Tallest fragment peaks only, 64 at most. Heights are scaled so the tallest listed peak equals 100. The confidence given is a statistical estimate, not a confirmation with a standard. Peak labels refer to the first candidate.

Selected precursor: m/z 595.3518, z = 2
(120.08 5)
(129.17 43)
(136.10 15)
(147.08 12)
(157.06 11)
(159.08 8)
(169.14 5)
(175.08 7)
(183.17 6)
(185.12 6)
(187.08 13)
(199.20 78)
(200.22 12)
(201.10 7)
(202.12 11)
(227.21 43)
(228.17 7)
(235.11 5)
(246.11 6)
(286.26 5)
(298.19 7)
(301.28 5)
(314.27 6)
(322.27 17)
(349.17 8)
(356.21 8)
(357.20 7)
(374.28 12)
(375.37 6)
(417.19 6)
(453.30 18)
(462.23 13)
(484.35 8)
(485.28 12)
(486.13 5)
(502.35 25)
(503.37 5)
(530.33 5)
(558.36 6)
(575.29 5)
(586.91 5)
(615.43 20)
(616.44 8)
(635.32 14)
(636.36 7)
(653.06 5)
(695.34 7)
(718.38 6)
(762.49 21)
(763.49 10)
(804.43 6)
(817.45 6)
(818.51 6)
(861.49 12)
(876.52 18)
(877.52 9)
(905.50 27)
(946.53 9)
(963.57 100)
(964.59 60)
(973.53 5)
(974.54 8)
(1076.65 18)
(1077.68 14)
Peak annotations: 147.08 is y1, 246.11 is y2, 374.28 is y3, 502.35 is y4, 615.43 is y5, 762.49 is y6, 876.52 is y7, 963.57 is y8, 1076.65 is y9, 227.21 is b2, 314.27 is b3, 575.29 is b5, 129.17 is y1-H2O, 356.21 is y3-H2O, 484.35 is y4-H2O, 485.28 is y4-NH3, 946.53 is y8-NH3, 558.36 is b5-NH3, 199.20 is a2, 286.26 is a3, 120.08 is F immonium, 503.37 is y4 isotope, 616.44 is y5 isotope, 763.49 is y6 isotope, 877.52 is y7 isotope, 964.59 is y8 isotope, 1077.68 is y9 isotope
Interpretation: ILSNFIQQVK (almost certain)
Molecular formula: C55H92N14O15 | Error: +2.0 ppm | Backbone bonds with an ion: 9 of 9 | Organism: Nitrosopumilus maritimus | Order not shown by the fragments: none

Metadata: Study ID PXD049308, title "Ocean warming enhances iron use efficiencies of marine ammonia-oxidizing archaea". Species sampled: Nitrosopumilus maritimus SCM1. The sample: strain: SCM1; material: whole cells; medium: trace metal clean medium with 1 mM ammonia. The sample was digested using trypsin. Instrument for these spectra: Orbitrap Fusion. Expect fragment mass errors of up to 0.5 m/z.